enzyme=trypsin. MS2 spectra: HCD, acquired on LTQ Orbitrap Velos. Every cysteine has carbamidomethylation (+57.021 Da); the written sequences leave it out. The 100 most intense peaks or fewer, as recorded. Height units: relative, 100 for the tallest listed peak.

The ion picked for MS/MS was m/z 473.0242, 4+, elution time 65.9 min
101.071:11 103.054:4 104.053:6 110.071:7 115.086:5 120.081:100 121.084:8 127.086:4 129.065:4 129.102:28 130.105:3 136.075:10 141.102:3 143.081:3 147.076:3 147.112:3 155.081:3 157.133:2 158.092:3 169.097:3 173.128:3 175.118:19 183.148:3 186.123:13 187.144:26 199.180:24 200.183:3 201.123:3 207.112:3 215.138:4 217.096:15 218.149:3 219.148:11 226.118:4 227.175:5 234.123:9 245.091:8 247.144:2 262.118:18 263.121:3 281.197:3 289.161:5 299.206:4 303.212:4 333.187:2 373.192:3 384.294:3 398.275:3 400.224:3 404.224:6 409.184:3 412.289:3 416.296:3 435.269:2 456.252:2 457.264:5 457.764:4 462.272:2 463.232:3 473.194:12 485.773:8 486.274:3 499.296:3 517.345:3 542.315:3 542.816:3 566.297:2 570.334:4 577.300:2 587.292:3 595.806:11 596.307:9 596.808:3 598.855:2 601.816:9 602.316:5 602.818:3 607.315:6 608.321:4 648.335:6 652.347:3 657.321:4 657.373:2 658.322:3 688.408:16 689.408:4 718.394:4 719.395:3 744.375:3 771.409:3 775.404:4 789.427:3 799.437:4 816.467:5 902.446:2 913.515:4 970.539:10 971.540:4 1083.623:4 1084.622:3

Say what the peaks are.
175.118 -> y1 +R, 303.212 -> y2 +K, 416.296 -> y3 +I, 517.345 -> y4 +T, 688.408 -> y6 +GN, 816.467 -> y7 +Q, 913.515 -> y8 +P, 457.264 -> y8 2+, 970.539 -> y9 +G, 485.773 -> y9 2+, 1083.623 -> y10 +L, 542.315 -> y10 2+, 598.855 -> y11 2+ +I, 262.118 -> b2 +FN, 409.184 -> b3 +F, 158.092 -> y1-NH3, 799.437 -> y7-NH3, 400.224 -> y7-NH3 2+, 245.091 -> b2-NH3, 789.427 -> b7-NH3, 234.123 -> a2, 127.086 -> int(GP-CO), 155.081 -> int(GP), 186.123 -> int(GK), 187.144 -> int(TI-CO), 199.180 -> int(IL-CO), 215.138 -> int(TI), 219.148 -> int(FV-CO), 226.118 -> int(PQ), 227.175 -> int(IL), 247.144 -> int(FV), 299.206 -> int(GKI), 398.275 -> int(VGKI), 412.289 -> int(GKIL), 101.071 -> immonium Q, 120.081 -> immonium F, 121.084 -> immonium F isotope, 200.183 -> int(IL-CO) isotope, 263.121 -> b2 isotope, 457.764 -> y8 2+ isotope, 486.274 -> y9 2+ isotope, 542.816 -> y10 2+ isotope, 689.408 -> y6 isotope, 971.540 -> y9 isotope, 1084.622 -> y10 isotope

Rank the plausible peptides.
1. FNFVGKILGPQGNTIKR (0.99)